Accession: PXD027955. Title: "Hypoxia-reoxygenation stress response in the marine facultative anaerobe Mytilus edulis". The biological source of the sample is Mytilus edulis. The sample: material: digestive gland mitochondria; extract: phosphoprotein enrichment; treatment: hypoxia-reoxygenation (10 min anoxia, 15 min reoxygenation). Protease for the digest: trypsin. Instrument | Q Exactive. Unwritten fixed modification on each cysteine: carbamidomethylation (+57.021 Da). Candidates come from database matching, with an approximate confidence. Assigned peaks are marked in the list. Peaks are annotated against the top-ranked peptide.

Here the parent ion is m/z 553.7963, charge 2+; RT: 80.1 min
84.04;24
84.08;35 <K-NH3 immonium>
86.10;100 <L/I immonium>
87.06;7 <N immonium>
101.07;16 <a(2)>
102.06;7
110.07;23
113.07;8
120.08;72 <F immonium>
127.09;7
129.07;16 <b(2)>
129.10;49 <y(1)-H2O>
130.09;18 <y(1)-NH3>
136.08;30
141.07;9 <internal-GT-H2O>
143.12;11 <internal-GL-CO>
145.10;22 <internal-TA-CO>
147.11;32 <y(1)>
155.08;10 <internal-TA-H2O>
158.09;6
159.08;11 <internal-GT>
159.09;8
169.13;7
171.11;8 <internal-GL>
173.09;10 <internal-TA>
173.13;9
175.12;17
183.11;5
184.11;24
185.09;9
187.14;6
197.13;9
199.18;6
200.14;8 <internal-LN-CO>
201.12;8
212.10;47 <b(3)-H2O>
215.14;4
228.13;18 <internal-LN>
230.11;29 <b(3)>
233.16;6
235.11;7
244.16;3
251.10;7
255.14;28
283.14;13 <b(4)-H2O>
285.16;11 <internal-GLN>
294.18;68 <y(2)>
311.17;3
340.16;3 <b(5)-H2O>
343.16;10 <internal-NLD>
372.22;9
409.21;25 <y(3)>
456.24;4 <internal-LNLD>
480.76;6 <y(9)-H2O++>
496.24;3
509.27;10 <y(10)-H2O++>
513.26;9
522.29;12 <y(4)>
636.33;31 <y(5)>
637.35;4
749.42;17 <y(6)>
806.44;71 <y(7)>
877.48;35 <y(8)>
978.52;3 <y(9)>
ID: AGTAGLNLDFK, probability 99%
Modified residues: none
Formula: C49H79N13O16
Calculated monoisotopic mass: 1105.5768 Da
Protein: GPR158/179 extracellular domain-containing protein (MEDL_33437, A0A8S3SHR1)
Position in protein: 603-613
Measured neutral mass: 1105.578 Da
Residues whose order the peaks leave open: A1-G2